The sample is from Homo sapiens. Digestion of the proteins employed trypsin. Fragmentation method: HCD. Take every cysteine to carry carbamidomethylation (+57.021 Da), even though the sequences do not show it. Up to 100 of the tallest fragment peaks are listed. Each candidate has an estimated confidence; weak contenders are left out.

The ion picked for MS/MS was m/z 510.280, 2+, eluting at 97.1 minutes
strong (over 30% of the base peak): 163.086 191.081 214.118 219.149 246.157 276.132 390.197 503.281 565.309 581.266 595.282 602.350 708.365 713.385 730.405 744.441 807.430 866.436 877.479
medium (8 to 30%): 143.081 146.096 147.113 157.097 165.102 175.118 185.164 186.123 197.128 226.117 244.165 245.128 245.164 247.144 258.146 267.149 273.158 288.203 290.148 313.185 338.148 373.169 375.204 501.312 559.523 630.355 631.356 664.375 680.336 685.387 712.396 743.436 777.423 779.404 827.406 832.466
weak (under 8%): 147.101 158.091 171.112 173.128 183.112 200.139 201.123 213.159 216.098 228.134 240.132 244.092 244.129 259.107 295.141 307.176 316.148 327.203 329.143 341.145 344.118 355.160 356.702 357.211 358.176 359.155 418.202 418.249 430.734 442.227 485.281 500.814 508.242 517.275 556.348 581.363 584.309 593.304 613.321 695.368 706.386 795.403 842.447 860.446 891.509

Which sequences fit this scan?
(+43.01)-VFQVLNEK
Chance of being right: 99%

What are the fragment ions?
| m/z | ion |
|---|---|
| 143.081 | b1 |
| 147.113 | y1 |
| 258.146 | y2-H2O |
| 290.148 | b2 |
| 327.203 | int(VLN) |
| 356.702 | y6-H2O++ |
| 373.169 | y3-NH3 |
| 375.204 | int(FQV) |
| 390.197 | y3 |
| 503.281 | y4 |
| 517.275 | b4 |
| 602.350 | y5 |
| 630.355 | b5 |
| 712.396 | y6-H2O |
| 713.385 | y6-NH3 |
| 730.405 | y6 |
| 860.446 | y7-NH3 |
| 877.479 | y7 |

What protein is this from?
Dual specificity protein kinase TTK (TTK, P33981), residues 539 to 546.

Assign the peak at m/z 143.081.
The ion b1 gives the peak at m/z 143.081; it corresponds to the first residue (V), charge 1+.

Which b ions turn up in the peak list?
b1, b2, b4 and b5.